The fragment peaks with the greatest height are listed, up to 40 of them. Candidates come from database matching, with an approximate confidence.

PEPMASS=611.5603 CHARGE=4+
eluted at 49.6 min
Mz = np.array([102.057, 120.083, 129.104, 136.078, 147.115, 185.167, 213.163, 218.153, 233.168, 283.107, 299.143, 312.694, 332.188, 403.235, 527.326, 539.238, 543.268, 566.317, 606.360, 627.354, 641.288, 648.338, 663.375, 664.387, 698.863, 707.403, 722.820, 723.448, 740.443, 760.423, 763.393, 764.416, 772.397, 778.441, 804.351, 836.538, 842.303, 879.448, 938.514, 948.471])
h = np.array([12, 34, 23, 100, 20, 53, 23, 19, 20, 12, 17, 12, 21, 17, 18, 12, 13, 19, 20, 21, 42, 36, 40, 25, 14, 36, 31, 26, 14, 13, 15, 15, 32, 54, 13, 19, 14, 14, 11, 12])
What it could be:
  LKADVPVLYYGFSDDHNYQAK - probable
Theoretical neutral mass: 2442.1856 Da; Precursor mass error: +10.8 ppm; Intensity explained: 38%; Bond coverage: 9 of 20; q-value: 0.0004; Taxon: Carnobacterium maltaromaticum
Fragment matches: imm(F) 120.08, y1-H2O 129.10, imm(Y) 136.08, y1 147.12, y2 218.15, b6(2+) 312.69, b5 527.33, y9(2+) 539.24, y11(2+) 641.29, y12(2+) 722.82, b7 723.45, y13(2+) 804.35, b8 836.54
Likely co-fragmented peptide: ANKAELIESVATSTGLTK [z=3] - b6 627.35, y7 707.40, b7 740.44, y8 778.44

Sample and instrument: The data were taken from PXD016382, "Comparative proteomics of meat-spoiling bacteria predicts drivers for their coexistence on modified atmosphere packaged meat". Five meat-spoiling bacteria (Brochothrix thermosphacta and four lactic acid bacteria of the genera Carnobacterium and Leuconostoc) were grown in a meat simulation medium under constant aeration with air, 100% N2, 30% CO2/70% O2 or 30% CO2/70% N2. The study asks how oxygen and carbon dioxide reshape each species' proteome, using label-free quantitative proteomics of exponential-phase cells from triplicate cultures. Sample details: material: bacterial cells; medium: meat simulation medium; time: exponential growth phase. The peptides result from digestion with trypsin. MS/MS on Q Exactive HF-X, fragmentation by HCD.